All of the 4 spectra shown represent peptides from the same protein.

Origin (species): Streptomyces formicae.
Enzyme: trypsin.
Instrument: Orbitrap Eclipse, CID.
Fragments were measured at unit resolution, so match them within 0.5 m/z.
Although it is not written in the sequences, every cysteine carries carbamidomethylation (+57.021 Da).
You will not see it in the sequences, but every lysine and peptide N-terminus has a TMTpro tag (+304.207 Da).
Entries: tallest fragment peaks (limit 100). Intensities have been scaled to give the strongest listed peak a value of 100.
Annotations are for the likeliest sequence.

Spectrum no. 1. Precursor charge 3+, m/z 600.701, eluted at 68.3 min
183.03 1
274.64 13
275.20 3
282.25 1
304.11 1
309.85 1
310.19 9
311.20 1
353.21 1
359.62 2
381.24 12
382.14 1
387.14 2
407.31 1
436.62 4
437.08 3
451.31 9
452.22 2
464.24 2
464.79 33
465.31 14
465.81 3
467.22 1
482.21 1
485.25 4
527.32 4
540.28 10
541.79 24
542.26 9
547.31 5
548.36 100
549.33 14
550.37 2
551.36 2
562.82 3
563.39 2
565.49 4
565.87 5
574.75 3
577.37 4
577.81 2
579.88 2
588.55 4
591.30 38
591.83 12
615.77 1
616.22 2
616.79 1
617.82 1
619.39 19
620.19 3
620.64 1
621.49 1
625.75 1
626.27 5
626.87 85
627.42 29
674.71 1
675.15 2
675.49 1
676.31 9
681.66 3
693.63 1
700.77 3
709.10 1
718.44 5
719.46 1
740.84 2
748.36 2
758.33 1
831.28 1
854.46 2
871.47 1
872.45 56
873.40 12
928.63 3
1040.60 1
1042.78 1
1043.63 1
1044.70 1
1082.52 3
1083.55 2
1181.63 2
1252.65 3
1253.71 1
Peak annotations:
y2 2+ 274.64
y3 2+ 310.19
b6 2+ 436.62
y1 451.31
y1 M+1 452.22
y6 2+ 464.79
b7 2+ 485.25
b8 2+ 541.79
y2 548.36
y2 M+1 549.33
y8 2+ 562.82
a3 577.37
b9 2+ 591.30
y3 619.39
b10 2+ 626.87
b4 676.31
y4 718.44
y4 M+1 719.46
b6 872.45
b6 M+1 873.40
y6 928.63
b8 1082.52
b8 M+1 1083.55
b9 1181.63
b10 1252.65
b10 M+1 1253.71
What it could be: {"NGEAPVPIVAPK": "95%"}

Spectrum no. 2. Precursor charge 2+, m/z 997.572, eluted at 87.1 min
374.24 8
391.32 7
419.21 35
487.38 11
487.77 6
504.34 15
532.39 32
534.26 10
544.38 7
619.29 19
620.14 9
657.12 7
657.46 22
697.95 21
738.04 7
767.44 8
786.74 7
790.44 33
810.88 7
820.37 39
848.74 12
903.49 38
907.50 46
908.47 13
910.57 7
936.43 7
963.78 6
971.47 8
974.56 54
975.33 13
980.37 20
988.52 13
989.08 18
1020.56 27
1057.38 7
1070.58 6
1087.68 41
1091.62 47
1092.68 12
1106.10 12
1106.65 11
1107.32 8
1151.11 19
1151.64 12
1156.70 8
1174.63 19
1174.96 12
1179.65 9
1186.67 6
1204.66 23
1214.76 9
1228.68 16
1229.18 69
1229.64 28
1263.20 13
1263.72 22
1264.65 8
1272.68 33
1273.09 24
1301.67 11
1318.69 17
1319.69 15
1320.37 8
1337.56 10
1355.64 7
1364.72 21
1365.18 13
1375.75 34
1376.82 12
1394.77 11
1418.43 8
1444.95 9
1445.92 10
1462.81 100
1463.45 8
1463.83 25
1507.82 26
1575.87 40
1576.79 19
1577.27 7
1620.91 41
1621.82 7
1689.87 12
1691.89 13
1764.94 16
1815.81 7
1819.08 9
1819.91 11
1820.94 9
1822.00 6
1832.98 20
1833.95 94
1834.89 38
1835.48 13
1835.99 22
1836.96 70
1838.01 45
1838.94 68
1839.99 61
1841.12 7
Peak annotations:
y4 374.24
a1 391.32
b1 419.21
y5 487.38
a2 504.34
b2 532.39
b3 619.29
b3 M+1 620.14
y7 657.46
b5 790.44
y8 820.37
b6 903.49
y9 907.50
y9 M+1 908.47
b7 974.56
precursor-H2O 2+ 988.52
y10 1020.56
b8-NH3 1070.58
b8 1087.68
y11 1091.62
y11 M+1 1092.68
b9-H2O 1156.70
b9 1174.63
y12-H2O 1186.67
y12 1204.66
y13-NH3 1301.67
y13 1318.69
y14 1375.75
y14 M+1 1376.82
b11 1394.77
y15 1462.81
b12 1507.82
y16 1575.87
y16 M+1 1576.79
b13 1620.91
b13 M+1 1621.82
b14 1691.89
What it could be: {"NISGNLALSYGLIAAGR": "99%"}

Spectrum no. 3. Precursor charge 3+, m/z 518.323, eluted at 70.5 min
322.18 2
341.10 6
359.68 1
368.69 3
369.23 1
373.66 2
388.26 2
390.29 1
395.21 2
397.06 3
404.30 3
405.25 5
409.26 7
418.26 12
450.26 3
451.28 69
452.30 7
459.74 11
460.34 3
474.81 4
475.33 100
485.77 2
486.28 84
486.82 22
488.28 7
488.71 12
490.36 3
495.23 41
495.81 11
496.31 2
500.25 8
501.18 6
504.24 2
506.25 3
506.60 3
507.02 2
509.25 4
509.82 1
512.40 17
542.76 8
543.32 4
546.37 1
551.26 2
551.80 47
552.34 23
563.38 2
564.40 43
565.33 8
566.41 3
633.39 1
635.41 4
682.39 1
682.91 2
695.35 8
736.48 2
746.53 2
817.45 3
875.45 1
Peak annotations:
y5 2+ 404.30
y1 451.28
y1 M+1 452.30
b6 2+ 459.74
b7-H2O 2+ 486.28
b7 2+ 495.23
precursor-H2O 3+ 512.40
b8 2+ 551.80
y2 564.40
y2 M+1 565.33
y3 635.41
y4 736.48
b5 817.45
What it could be: {"AEQLATALK": "99%"}

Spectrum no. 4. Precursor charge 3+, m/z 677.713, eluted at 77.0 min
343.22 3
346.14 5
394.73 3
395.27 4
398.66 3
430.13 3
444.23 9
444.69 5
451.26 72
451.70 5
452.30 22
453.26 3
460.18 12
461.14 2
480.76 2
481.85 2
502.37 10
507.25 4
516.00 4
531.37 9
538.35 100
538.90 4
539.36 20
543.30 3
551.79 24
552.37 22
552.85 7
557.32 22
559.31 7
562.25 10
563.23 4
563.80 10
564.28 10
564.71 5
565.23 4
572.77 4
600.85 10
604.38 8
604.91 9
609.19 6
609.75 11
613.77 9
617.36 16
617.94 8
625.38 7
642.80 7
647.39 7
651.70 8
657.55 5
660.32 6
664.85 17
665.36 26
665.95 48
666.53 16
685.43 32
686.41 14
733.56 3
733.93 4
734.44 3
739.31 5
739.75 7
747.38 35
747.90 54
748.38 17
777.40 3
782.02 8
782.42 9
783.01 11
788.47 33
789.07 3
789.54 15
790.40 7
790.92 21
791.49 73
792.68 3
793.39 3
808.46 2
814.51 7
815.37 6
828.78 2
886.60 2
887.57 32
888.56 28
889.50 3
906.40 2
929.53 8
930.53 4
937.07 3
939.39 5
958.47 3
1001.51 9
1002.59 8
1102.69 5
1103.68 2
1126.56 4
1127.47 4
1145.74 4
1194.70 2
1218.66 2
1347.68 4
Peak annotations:
b6 2+ 444.23
y1 451.26
y2 538.35
b8 2+ 551.79
b3 562.25
b3 M+1 563.23
y7-H2O 2+ 563.80
y7 2+ 572.77
b9 2+ 609.75
y8-NH3 2+ or y8-H2O 2+ 613.77
b10-H2O 2+ 664.85
y3 685.43
y3 M+1 686.41
b11 2+ 747.38
b5 788.47
b12 2+ or y11-H2O 2+ 790.92
y4 814.51
b6 887.57
y5 929.53
y5 M+1 930.53
b7 1001.51
b8 1102.69
b8 M+1 1103.68
What it could be: {"GAEIIVNTDEFSK": "99%"}

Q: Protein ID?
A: 2-oxoglutarate oxidoreductase, alpha subunit (KY5_4744c, A0A291QDR7).

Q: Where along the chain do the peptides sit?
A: GAEIIVNTDEFSK (125-137), NISGNLALSYGLIAAGR (261-277), NGEAPVPIVAPK (390-401), AEQLATALK (629-637).

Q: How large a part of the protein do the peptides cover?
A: They account for 51 of the protein's 642 residues (8%).